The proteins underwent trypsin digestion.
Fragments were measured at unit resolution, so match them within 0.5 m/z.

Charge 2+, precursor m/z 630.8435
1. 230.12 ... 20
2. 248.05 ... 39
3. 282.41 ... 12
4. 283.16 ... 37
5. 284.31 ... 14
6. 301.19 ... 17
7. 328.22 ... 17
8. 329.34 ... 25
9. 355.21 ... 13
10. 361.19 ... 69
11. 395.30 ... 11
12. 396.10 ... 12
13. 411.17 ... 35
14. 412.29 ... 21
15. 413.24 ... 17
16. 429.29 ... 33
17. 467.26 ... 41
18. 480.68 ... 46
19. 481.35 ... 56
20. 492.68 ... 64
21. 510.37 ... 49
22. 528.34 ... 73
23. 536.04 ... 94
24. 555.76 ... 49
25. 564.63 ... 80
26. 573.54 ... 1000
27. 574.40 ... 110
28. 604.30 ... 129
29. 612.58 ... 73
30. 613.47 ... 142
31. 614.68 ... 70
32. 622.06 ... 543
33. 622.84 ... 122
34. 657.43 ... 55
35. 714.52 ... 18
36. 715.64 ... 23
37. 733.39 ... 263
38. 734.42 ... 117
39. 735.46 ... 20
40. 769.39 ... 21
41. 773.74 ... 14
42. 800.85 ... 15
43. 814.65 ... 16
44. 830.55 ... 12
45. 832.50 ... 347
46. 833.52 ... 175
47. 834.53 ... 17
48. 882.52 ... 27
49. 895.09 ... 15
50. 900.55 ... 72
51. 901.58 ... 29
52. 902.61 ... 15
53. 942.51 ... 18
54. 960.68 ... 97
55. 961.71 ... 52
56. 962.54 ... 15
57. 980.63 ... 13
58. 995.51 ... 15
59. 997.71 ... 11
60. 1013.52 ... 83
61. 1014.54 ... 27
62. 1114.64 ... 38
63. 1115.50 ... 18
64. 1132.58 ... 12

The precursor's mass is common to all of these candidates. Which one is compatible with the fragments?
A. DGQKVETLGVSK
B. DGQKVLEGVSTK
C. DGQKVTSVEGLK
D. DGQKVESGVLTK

Candidate D.

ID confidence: very strong, 99%
Ions assigned:
y2-H2O	230.12
y2	248.05
b3-H2O	283.16
y3	361.19
b4-H2O	411.17
b4	429.29
b5-H2O	510.37
b5	528.34
y10-H2O^2	536.04
y11^2	573.54
y6	604.30
prec-H2O^2	622.06
b6	657.43
y7	733.39
y7 13C	734.42
y8	832.50
y8 13C	833.52
b9-H2O	882.52
b9	900.55
b9 13C	901.58
y9	960.68
y9 13C	961.71
b10	1013.52
b10 13C	1014.54
b11	1114.64
b11 13C	1115.50